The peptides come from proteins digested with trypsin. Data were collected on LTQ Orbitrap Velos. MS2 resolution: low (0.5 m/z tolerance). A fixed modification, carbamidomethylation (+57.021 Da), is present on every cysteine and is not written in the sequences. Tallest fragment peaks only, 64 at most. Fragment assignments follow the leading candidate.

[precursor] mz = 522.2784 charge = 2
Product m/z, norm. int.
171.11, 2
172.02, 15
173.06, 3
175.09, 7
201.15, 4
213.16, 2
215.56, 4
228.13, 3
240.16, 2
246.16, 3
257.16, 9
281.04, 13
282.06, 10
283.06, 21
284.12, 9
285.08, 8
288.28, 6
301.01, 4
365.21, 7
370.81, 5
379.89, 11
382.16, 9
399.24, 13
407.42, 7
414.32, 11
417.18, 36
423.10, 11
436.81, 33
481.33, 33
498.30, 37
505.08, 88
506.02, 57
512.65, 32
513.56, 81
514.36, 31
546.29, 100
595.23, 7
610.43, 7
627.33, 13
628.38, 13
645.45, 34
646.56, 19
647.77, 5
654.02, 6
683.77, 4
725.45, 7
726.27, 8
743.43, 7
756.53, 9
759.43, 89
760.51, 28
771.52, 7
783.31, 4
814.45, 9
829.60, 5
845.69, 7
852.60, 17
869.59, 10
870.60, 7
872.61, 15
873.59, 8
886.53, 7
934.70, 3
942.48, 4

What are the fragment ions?
b2 (172.02); y1 (175.09); a3 (257.16); y2 (288.28); b4-NH3 (382.16); b4 (399.24); y3 (417.18); y7++ (436.81); b5 (498.30); prec-H2O++ (513.56); y4 (546.29); b6-NH3 (610.43); b6 (627.33); y5-NH3 (628.38); y5 (645.45); y6 (759.43); y6 13C (760.51); b8 (869.59); b8 13C (870.60); y7 (872.61); y7 13C (873.59)

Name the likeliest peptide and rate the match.
GNINVEELR - 99%

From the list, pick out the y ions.
y1, y2, y3, y4, y5, y6 and y7.

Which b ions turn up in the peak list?
b2, b4, b5, b6 and b8.